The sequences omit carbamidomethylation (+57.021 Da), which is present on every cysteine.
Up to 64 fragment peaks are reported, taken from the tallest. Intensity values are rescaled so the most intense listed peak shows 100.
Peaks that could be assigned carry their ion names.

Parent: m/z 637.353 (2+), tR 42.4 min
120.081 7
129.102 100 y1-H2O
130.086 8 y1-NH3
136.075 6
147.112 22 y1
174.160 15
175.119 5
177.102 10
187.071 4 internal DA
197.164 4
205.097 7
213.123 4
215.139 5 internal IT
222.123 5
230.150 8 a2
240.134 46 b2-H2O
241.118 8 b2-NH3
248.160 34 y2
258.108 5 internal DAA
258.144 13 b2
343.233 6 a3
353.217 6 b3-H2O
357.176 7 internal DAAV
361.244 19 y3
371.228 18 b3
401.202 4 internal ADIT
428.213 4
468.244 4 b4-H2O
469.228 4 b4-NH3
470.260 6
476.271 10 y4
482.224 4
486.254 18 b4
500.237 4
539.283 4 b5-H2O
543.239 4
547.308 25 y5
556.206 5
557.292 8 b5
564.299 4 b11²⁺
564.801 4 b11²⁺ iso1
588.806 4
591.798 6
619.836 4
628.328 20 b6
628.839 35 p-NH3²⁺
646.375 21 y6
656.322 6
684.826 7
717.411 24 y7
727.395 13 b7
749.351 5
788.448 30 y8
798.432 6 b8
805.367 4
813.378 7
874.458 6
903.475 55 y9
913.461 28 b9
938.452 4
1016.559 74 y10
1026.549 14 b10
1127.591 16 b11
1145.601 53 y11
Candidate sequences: {"KEIDAAVADITK": "99%"}
Modified residues: none
Theoretical neutral mass: 1272.6925 Da
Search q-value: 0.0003
Protein: Reticulon-like protein (CAALFM_C404800WA, A0A1D8PM53)
Species: Candida albicans
Residues the ladder does not order: none

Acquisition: Source organism: Candida albicans. Proteomic identification of proteins carried by extracellular vesicles isolated from 48-h biofilms of Candida albicans, used to study the vesicles' roles in caspofungin tolerance, biofilm detachment and proteolytic activity. The deposited run covers vesicles from strain SC5314. Experimental condition: strain: SC5314; material: biofilm-derived extracellular vesicles; medium: RPMI 1640 with HEPES; time: 48 h biofilm growth. The protein sample was treated with trypsin for digestion. The peptides were measured on Q Exactive HF.